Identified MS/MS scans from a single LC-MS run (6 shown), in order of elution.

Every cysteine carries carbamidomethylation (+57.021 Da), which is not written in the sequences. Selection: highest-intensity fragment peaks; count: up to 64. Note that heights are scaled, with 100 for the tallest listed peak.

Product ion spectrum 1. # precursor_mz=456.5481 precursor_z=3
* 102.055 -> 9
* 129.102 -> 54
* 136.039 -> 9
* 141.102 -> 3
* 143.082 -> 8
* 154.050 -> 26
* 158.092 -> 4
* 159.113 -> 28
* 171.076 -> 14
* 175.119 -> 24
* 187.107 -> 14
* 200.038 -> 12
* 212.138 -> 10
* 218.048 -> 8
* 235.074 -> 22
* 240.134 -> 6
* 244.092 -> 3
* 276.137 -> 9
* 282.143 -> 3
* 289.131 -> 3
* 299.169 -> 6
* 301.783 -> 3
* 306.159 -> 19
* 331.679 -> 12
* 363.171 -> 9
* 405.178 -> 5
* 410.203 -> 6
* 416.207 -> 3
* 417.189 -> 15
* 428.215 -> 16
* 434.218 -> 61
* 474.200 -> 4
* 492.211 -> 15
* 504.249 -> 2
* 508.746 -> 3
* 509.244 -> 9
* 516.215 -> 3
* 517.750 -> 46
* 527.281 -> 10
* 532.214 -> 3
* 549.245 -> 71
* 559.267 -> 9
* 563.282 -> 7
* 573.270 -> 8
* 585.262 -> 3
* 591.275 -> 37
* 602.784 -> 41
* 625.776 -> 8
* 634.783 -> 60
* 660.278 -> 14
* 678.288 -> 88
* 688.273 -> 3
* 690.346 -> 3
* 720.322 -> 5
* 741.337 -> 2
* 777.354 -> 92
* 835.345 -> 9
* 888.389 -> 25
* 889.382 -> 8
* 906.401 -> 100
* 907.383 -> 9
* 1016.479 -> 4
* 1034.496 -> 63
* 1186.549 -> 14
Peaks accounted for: 175.119: y1, 306.159: y2, 434.218: y3, 549.245: y4, 678.288: y5, 777.354: y6, 906.401: y7, 1034.496: y8, 517.750: y8^2, 634.783: y10^2, 187.107: b2, 591.275: b5, 690.346: b6, 410.203: b7^2, 158.092: y1-NH3, 289.131: y2-NH3, 416.207: y3-H2O, 417.189: y3-NH3, 532.214: y4-NH3, 660.278: y5-H2O, 888.389: y7-H2O, 1016.479: y8-H2O, 508.746: y8-H2O^2, 602.784: y10-CH4SO^2, 625.776: y10-H2O^2, 527.281: b5-CH4SO, 573.270: b5-H2O, 159.113: a2, 563.282: a5, 235.074: int SM[Oxidation], 244.092: int DQ, 276.137: int M[Oxidation]K, 363.171: int SM[Oxidation]K, 405.178: int M[Oxidation]KE, 492.211: int SM[Oxidation]KE, 504.249: int M[Oxidation]KEV, 102.055: imm. E
Peptide: VSM[Oxidation]KEVEDQMR [firm, 99%]
PTMs: oxidation on M3
Formula: C54H94N16O21S2
Theoretical neutral mass: 1366.6221 Da
Order not shown by the fragments: none

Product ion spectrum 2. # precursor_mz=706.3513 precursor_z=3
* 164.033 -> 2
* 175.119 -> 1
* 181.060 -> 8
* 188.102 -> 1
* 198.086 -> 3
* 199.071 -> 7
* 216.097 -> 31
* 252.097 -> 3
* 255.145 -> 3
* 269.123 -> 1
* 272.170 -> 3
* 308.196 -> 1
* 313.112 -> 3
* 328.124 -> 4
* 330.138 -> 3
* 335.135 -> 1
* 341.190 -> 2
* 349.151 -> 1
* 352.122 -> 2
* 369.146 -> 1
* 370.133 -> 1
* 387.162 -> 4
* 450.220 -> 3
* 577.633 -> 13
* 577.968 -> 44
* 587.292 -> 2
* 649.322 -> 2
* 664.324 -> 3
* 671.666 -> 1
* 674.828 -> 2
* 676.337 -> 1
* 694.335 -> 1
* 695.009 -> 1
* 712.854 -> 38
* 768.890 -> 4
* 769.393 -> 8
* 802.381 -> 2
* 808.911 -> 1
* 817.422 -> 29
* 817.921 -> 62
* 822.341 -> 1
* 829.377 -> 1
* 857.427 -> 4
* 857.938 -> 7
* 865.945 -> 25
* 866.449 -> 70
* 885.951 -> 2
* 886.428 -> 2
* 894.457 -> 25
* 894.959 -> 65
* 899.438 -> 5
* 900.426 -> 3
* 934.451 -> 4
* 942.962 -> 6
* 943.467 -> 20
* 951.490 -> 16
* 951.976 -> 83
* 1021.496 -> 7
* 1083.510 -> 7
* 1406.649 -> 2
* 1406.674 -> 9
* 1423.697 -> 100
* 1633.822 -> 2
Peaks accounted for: 175.119: y1, 272.170: y2, 587.292: y5, 802.381: y8, 899.438: y9, 450.220: y9^2, 1083.510: y11, 1423.697: y14, 768.890: y15^2, 1633.822: y16, 817.422: y16^2, 865.945: y17^2, 894.457: y18^2, 951.490: y19^2, 216.097: b2, 330.138: b3, 387.162: b4, 255.145: y2-NH3, 1406.674: y14-NH3, 808.911: y16-NH3^2, 885.951: y18-NH3^2, 942.962: y19-NH3^2, 198.086: b2-H2O, 199.071: b2-NH3, 313.112: b3-NH3, 369.146: b4-H2O, 370.133: b4-NH3, 676.337: b7-H2O, 857.427: b18-H2O^2, 188.102: a2, 269.123: int NGP, 308.196: int PPL, 341.190: int PSR
Peptide: SQNGPPLPSRPSPGGTSNNPR [firm, 99%]
PTMs: none
Formula: C87H141N31O31
Theoretical neutral mass: 2116.0410 Da
Protein's organism: Sordaria macrospora
Order not shown by the fragments: S1-Q2, P8-R10, P11-S12, G14-T16, S17-N19

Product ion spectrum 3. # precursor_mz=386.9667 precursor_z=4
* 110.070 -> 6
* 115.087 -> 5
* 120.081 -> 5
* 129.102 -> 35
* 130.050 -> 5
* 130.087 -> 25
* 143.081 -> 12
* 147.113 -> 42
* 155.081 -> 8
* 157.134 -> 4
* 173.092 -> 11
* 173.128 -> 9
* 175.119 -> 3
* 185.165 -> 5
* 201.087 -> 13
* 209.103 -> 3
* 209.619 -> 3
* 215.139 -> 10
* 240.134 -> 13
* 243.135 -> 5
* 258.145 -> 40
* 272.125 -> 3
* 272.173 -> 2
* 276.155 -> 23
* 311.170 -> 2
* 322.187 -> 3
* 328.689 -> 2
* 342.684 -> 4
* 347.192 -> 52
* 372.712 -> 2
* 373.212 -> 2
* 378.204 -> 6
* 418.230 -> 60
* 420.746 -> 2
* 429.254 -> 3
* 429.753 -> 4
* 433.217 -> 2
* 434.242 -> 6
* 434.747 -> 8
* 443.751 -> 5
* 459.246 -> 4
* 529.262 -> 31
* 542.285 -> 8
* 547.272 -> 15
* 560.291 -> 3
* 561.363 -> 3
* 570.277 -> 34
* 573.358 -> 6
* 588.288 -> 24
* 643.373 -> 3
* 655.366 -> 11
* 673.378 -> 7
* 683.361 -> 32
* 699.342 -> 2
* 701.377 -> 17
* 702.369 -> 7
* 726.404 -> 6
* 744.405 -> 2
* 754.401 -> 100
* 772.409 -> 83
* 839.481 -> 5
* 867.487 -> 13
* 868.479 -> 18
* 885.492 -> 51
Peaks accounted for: 147.113: y1, 276.155: y2, 347.192: y3, 418.230: y4, 209.619: y4^2, 547.272: y5, 243.135: b2, 588.288: b5, 701.377: b6, 772.409: b7, 258.145: b7^3, 885.492: b8, 129.102: y1-H2O, 130.087: y1-NH3, 529.262: y5-H2O, 433.217: b4-H2O, 570.277: b5-H2O, 683.361: b6-H2O, 754.401: b7-H2O, 867.487: b8-H2O, 434.242: b8-H2O^2, 215.139: a2, 560.291: a5, 673.378: a6, 115.087: int AA-CO, 143.081: int AA, 173.092: int EA-CO, 201.087: int EA, 209.103: int AH, 272.125: int EAA, 322.187: int LAH, 459.246: int LAHH, 110.070: imm. H
Peptide: ELAHHIALLEAAEK [firm, 99%]
PTMs: none
Formula: C69H113N19O21
Theoretical neutral mass: 1543.8358 Da
Protein's organism: Sordaria macrospora
Order not shown by the fragments: E1-L2, A3-H5

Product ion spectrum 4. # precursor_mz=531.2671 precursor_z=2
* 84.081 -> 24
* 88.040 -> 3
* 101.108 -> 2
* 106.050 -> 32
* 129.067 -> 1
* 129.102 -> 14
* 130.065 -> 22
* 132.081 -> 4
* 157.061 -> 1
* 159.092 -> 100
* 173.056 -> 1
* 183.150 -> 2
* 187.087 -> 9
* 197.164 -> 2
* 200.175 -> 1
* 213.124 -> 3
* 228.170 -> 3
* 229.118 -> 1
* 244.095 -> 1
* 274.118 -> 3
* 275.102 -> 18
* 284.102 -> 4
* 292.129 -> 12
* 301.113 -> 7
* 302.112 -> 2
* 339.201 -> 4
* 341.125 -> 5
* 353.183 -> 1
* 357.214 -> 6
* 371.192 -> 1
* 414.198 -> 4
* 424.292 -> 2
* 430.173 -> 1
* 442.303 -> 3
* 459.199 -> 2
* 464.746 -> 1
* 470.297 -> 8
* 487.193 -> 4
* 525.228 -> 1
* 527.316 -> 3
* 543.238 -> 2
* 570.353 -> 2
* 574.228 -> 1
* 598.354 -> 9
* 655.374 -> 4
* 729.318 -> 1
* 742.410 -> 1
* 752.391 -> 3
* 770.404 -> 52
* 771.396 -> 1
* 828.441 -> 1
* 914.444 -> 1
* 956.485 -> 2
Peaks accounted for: 106.050: y1, 292.129: y2, 228.170: b2, 357.214: b3, 470.297: b4, 527.316: b5, 598.354: b6, 655.374: b7, 770.404: b8, 956.485: b9, 88.040: y1-H2O, 274.118: y2-H2O, 574.228: y6-H2O, 339.201: b3-H2O, 752.391: b8-H2O, 101.108: a1, 200.175: a2, 442.303: a4, 742.410: a8, 129.067: int GA, 173.056: int GD, 229.118: int VE, 244.095: int AGD, 301.113: int GAGD, 302.112: int DW, 371.192: int ELGA, 430.173: int AGDW, 84.081: imm. K-NH3, 159.092: imm. W
Peptide: KVELGAGDWS [firm, 99%]
PTMs: none
Formula: C47H72N12O16
Theoretical neutral mass: 1060.5189 Da
Protein's organism: Sordaria macrospora
Order not shown by the fragments: K1-V2

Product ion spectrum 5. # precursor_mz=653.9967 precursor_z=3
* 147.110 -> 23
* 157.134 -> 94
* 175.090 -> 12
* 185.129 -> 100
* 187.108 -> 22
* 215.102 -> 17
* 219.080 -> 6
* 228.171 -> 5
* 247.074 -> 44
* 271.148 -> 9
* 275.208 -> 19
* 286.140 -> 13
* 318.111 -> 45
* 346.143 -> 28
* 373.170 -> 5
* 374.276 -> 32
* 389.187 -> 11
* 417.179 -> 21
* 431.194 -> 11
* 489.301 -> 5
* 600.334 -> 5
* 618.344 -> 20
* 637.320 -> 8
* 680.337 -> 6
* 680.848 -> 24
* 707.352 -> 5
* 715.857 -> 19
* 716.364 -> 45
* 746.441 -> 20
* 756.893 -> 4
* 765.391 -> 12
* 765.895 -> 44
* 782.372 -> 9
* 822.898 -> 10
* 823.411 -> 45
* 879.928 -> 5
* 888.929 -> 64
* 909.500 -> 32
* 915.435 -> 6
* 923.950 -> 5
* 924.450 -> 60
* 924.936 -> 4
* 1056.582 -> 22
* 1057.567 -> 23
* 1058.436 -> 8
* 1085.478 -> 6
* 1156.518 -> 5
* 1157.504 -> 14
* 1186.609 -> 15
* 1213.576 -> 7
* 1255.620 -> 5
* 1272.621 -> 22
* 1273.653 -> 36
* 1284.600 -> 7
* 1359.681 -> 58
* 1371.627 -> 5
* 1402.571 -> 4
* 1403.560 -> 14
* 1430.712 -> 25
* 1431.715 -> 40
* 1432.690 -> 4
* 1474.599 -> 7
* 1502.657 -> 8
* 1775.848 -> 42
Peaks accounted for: 147.110: y1, 275.208: y2, 374.276: y3, 489.301: y4, 618.344: y5, 746.441: y6, 909.500: y7, 1056.582: y8, 1359.681: y11, 680.337: y11^2, 1430.712: y12, 715.857: y12^2, 765.391: y13^2, 822.898: y14^2, 1775.848: y15, 923.950: y16^2, 185.129: b2, 431.194: b4, 600.334: y5-H2O, 1255.620: y10-NH3, 707.352: y12-NH3^2, 756.893: y13-NH3^2, 879.928: y15-NH3^2, 915.435: y16-NH3^2, 157.134: a2, 187.108: int DV-CO, 215.102: int DV, 219.080: int MD-CO, 228.171: int VK, 247.074: int MD, 286.140: int DVA, 318.111: int AMD, 346.143: int MDV, 373.170: int KED, 417.179: int AMDV, 1431.715: y12+i
Peptide: IAMDVASSEFYKEDVKK [firm, 99%]
PTMs: none
Formula: C87H138N20O29S
Theoretical neutral mass: 1958.9659 Da
Protein's organism: Sordaria macrospora
Order not shown by the fragments: S7-E9

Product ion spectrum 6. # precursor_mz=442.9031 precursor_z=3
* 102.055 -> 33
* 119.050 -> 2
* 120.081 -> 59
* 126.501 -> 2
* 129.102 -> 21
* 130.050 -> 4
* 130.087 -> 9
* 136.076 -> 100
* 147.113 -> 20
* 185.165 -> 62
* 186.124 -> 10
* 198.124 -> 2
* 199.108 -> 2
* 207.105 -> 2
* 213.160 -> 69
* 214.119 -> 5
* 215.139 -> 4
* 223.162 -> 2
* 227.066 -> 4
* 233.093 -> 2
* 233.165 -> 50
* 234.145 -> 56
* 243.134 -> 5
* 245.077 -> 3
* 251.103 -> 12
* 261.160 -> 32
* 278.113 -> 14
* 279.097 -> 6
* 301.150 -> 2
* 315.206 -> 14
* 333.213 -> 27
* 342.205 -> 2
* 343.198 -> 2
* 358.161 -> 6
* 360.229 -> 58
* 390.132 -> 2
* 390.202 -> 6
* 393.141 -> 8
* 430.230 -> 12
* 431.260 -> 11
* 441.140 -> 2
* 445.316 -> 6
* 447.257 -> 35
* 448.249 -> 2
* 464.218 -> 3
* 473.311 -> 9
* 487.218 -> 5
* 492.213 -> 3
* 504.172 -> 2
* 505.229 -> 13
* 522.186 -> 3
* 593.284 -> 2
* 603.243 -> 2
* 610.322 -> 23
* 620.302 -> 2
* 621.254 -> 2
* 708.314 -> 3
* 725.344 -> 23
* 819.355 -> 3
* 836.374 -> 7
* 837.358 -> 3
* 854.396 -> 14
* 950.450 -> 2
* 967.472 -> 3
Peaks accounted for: 147.113: y1, 234.145: y2, 333.213: y3, 447.257: y4, 610.322: y5, 725.344: y6, 854.396: y7, 967.472: y8, 213.160: b2, 360.229: b3, 473.311: b4, 129.102: y1-H2O, 130.087: y1-NH3, 315.206: y3-H2O, 430.230: y4-NH3, 708.314: y6-NH3, 836.374: y7-H2O, 837.358: y7-NH3, 950.450: y8-NH3, 185.165: a2, 445.316: a4, 186.124: int NV-CO, 214.119: int NV, 215.139: int LE-CO, 227.066: int ED-H2O, 233.165: int IF-CO, 243.134: int LE, 245.077: int ED, 251.103: int DY-CO, 261.160: int IF, 278.113: int YN, 279.097: int DY, 301.150: int NVS, 358.161: int LED, 390.202: int FLE, 393.141: int DYN, 464.218: int YNVS, 492.213: int DYNV, 505.229: int FLED, 522.186: int EDYN, 102.055: imm. E, 120.081: imm. F, 136.076: imm. Y
Peptide: VIFLEDYNVSK [firm, 99%]
PTMs: none
Formula: C62H95N13O19
Theoretical neutral mass: 1325.6867 Da
Protein's organism: Sordaria macrospora
Order not shown by the fragments: V1-I2

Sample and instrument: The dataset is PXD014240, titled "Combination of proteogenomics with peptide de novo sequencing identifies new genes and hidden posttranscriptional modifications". This sample is of Sordaria macrospora origin. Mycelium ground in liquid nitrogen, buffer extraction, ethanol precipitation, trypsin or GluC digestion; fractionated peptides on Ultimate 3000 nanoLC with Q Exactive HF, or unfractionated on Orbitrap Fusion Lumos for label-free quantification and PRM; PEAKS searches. The sample: strain: R19027 (wild type); genotype: wild type; genome: PRJNA391581; material: mycelium; time: 7 days; medium: BMM liquid medium; method: trypsin digestion, pH 8. Protein cleavage by trypsin.